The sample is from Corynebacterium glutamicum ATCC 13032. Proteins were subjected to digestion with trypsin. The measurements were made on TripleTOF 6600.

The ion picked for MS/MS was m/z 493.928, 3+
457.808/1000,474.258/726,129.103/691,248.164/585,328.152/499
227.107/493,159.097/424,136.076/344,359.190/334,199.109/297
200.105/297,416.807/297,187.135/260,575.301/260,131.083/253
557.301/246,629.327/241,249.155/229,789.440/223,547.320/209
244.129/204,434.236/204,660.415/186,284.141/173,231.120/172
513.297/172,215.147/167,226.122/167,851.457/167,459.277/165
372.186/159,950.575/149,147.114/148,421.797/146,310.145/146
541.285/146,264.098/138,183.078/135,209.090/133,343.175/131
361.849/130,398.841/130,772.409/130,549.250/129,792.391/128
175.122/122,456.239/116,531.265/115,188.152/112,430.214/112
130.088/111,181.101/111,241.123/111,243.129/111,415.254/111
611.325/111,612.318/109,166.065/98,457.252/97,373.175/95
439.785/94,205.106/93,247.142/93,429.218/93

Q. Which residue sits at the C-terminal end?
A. Lysine (K)

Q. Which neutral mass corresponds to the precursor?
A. Taking the proton mass 1.00728 off the m/z and then multiplying by 3 gives 1478.762 Da.

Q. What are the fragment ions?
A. [(147.11, "y1+ +K"), (248.16, "y2+ +T"), (474.26, "y4+ +PE"), (575.30, "y5+ +T"), (851.46, "y7+ +YI"), (373.18, "b4+"), (629.33, "b6+ +KQ"), (792.39, "b7+ +Y"), (129.10, "y1-H2O+"), (130.09, "y1-NH3+"), (359.19, "y3-H2O+"), (456.24, "y4-H2O+"), (557.30, "y5-H2O+"), (611.33, "b6-H2O+"), (131.08, "a2+"), (328.15, "int. TPE"), (136.08, "Y immonium")]

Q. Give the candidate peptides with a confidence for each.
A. ASVDKQYITPETK (very strong, 99%)

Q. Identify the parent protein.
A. Transcription elongation factor GreA (greA, Q8NRQ9), residues 2 to 14.

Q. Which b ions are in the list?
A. b4, b6 and b7.

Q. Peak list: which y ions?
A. y1, y2, y4, y5 and y7.

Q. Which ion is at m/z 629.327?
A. m/z 629.327 is labelled b6+, which refers to the first 6 residues (ASVDKQ), charge 1+.